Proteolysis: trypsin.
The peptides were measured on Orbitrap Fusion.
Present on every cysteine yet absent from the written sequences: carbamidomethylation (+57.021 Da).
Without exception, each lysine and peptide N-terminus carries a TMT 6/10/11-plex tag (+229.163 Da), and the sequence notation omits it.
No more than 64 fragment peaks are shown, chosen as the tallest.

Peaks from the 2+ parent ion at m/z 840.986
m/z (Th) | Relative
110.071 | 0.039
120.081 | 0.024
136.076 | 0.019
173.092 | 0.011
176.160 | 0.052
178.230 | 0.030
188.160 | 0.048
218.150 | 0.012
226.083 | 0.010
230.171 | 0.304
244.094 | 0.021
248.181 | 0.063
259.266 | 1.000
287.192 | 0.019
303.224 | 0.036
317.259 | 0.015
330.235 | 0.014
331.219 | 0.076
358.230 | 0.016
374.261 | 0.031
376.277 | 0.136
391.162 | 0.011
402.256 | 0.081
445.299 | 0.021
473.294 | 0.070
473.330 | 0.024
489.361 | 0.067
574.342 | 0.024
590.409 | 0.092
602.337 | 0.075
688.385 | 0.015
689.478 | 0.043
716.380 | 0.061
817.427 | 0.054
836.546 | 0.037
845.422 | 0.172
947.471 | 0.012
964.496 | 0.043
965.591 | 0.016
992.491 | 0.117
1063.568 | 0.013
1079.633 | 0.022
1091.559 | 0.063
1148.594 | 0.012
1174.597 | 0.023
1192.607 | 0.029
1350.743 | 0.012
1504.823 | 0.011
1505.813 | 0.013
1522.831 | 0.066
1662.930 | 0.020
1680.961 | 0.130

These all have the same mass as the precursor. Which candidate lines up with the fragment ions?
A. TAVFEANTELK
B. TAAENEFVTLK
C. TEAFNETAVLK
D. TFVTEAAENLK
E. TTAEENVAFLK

B fits best.

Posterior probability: 99%
Ions assigned:
ion	m/z
F immonium	120.081
cleaved tag	230.171
a1+	303.224
b1+	331.219
a2+	374.261
y1+	376.277
internal NEF	391.162
b2+	402.256
a3+	445.299
b3+	473.294
y2+	489.361
a4+	574.342
y3+	590.409
b4+	602.337
a5+	688.385
y4+	689.478
b5+	716.380
a6+	817.427
y5+	836.546
b6+	845.422
a7+	964.496
y6+	965.591
b7+	992.491
a8+	1063.568
y7+	1079.633
b8+	1091.559
b9-H2O+	1174.597
b9+	1192.607
y10+	1350.743
parent+	1680.961